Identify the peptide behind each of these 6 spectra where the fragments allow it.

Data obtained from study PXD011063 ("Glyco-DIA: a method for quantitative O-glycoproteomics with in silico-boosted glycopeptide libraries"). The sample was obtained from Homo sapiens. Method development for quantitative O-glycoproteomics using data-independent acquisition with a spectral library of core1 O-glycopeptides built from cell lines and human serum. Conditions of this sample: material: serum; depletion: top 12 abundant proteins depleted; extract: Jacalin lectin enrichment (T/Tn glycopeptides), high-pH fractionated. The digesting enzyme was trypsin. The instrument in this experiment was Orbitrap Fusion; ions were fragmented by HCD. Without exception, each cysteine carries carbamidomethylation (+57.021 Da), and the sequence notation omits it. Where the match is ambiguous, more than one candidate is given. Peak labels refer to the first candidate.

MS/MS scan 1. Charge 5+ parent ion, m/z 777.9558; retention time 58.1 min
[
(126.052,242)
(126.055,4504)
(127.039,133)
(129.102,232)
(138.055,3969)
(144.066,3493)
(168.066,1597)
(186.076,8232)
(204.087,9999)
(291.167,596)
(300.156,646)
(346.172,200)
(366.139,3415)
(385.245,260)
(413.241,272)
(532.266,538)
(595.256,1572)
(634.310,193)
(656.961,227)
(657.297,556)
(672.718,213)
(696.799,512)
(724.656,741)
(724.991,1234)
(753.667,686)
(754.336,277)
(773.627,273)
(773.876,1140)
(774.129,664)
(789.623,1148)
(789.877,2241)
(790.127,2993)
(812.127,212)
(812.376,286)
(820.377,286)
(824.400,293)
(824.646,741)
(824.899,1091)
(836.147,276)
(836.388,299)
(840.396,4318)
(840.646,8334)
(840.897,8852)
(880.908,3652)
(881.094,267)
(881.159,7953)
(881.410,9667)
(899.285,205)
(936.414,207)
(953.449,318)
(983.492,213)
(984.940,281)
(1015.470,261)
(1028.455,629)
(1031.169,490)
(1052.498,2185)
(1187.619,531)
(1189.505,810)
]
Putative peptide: no reliable match

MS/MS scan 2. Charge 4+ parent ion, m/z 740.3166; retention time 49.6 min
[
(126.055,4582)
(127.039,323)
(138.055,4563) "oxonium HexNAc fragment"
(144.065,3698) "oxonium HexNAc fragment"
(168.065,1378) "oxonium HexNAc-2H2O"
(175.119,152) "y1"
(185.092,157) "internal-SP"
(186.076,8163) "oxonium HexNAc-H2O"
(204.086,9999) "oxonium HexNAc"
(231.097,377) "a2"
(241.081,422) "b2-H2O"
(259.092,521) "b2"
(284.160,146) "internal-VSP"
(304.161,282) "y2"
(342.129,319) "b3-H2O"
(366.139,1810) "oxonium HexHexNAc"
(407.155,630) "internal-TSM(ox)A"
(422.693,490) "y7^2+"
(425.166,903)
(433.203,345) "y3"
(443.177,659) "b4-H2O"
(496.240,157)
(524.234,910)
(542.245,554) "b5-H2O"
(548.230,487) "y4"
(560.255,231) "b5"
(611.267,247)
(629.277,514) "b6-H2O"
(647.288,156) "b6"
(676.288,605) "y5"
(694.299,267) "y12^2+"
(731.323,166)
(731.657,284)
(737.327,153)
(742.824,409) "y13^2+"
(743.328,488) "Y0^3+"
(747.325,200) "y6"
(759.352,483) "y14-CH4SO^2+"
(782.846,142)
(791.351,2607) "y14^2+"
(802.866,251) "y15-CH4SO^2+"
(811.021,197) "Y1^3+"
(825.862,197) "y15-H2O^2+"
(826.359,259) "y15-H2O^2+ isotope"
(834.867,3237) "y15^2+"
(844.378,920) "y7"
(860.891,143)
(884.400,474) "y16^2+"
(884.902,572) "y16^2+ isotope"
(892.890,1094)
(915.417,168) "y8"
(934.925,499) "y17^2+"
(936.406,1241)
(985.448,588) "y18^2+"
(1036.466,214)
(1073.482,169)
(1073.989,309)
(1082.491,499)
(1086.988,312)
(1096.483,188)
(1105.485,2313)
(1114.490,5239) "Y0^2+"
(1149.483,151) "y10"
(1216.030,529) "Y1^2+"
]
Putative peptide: EETTVSPPHTSM(ox)APAQDEER with O-linked sugar of composition HexNAc2Hex2 (+730.264 Da) (unlocalised) [probable, 90%]

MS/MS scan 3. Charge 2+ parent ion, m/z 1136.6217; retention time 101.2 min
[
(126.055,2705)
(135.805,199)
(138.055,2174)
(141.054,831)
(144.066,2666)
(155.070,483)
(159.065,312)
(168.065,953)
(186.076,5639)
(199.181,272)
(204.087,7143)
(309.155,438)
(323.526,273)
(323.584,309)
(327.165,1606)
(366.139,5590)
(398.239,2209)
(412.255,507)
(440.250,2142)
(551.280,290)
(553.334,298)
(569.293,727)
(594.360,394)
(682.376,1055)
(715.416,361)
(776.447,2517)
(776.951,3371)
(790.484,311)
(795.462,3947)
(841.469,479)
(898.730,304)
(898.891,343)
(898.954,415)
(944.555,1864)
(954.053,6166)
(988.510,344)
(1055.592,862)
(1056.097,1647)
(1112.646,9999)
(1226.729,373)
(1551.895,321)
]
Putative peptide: no reliable match

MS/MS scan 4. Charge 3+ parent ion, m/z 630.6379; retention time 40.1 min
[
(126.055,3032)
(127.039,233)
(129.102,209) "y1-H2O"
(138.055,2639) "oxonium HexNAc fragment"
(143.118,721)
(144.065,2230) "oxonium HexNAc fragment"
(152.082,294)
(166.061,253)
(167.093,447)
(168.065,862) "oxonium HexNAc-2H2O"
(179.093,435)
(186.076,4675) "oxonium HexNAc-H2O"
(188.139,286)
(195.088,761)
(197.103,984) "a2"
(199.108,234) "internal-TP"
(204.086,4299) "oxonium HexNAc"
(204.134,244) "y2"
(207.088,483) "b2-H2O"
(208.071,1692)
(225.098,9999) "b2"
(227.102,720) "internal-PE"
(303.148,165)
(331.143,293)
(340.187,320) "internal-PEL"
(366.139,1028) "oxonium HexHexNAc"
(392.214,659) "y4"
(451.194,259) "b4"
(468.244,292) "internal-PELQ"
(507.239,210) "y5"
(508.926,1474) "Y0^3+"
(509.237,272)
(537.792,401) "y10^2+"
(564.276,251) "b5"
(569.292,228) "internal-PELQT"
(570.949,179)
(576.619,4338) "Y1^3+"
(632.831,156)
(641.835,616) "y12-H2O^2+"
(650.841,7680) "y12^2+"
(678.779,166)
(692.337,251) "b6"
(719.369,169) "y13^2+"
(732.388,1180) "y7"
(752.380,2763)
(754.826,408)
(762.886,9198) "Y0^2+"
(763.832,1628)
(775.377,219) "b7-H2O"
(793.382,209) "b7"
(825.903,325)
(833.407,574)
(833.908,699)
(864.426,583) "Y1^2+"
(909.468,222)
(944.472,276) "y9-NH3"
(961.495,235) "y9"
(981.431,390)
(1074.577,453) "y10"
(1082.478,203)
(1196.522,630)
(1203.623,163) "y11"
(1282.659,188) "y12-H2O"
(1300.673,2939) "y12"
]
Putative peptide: SHPELQTPKDSTGK with O-linked sugar of composition HexNAc1Hex1 (+365.132 Da) (unlocalised) [probable, 90%]

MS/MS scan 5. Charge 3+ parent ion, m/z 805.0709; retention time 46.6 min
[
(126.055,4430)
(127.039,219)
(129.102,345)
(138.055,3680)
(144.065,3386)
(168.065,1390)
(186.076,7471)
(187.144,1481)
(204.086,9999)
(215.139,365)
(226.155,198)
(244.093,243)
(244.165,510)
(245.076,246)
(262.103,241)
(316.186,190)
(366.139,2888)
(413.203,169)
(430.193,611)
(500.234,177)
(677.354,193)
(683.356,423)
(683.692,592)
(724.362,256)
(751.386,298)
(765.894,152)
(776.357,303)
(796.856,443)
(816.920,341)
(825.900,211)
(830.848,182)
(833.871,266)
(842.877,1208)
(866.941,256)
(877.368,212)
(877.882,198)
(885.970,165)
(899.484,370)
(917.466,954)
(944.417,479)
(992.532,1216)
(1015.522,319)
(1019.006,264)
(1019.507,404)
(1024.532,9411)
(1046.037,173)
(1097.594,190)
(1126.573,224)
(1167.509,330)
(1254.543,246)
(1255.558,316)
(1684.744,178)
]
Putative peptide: no confident match

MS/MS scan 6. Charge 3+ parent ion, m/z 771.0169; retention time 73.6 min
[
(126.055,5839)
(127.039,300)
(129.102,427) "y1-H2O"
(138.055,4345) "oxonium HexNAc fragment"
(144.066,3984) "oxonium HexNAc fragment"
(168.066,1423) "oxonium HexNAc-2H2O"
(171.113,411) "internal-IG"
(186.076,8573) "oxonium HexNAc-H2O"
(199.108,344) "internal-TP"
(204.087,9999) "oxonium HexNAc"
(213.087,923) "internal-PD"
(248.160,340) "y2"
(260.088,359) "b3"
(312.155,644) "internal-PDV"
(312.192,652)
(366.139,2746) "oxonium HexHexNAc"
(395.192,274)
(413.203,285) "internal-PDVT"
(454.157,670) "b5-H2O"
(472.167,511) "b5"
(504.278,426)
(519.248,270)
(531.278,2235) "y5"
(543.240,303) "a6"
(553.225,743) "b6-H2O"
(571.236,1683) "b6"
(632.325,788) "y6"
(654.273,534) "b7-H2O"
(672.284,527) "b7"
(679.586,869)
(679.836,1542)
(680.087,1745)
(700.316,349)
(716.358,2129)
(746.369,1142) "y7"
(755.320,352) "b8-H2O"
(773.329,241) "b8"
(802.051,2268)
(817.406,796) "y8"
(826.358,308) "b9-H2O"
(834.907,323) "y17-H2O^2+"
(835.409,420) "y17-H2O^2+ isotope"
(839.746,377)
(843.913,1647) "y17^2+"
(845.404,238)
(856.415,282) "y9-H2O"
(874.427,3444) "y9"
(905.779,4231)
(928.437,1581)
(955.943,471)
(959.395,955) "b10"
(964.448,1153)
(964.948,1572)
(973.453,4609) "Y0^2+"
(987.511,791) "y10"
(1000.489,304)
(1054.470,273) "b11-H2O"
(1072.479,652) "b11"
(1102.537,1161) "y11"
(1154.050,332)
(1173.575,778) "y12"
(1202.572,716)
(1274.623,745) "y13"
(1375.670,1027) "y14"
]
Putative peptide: DGSPDVTTADIGANTPDATK plus O-linked sugar of composition HexNAc1Hex1 (+365.132 Da), site not determined [probable, 90%]